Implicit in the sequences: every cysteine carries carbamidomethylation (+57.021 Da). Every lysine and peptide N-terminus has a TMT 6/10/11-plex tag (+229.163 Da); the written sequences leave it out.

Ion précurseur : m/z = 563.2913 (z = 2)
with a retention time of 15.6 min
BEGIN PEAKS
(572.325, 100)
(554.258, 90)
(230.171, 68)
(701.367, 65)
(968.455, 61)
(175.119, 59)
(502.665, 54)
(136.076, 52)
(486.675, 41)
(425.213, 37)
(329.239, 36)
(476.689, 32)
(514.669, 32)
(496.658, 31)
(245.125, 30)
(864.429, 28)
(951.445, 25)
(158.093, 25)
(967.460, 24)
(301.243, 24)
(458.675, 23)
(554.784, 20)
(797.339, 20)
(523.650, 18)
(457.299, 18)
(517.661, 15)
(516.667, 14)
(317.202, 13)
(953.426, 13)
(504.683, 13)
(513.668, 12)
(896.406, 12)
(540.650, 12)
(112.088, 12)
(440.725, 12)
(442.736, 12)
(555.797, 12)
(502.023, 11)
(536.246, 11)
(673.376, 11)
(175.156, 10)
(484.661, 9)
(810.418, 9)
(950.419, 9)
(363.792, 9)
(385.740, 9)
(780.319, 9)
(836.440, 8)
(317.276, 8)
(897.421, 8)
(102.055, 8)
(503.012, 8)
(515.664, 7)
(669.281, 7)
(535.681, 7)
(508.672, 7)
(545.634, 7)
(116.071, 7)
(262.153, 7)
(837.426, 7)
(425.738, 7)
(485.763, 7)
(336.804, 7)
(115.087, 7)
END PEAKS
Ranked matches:
1. VQDEYSR (prob. 0.99)
Theoretical neutral mass: 1124.5665 Da
Mass error: +1.4 ppm
Bonds covered: 6 of 6
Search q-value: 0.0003
Precursor neutral mass: 1124.568 Da
Stretches of unproven order: none
Peak identities: [(102.055, "imm E"), (112.088, "imm R-NH3"), (136.076, "imm Y"), (158.093, "y1-NH3"), (175.119, "y1"), (230.171, "tag ion"), (245.125, "y2-NH3"), (262.153, "y2"), (301.243, "a1"), (329.239, "b1"), (425.213, "y3"), (457.299, "b2"), (536.246, "y4-H2O"), (554.258, "y4"), (554.784, "parent-NH3++"), (572.325, "b3"), (669.281, "y5"), (673.376, "a4"), (701.367, "b4"), (780.319, "y6-NH3"), (797.339, "y6"), (836.440, "a5"), (864.429, "b5")]

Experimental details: The sample is from Mus musculus. Recorded for this sample: material: brain; tmt mix: wobbler and wild type; fraction: 12. Peptides were produced with trypsin as the protease. Instrument for these spectra: Q Exactive.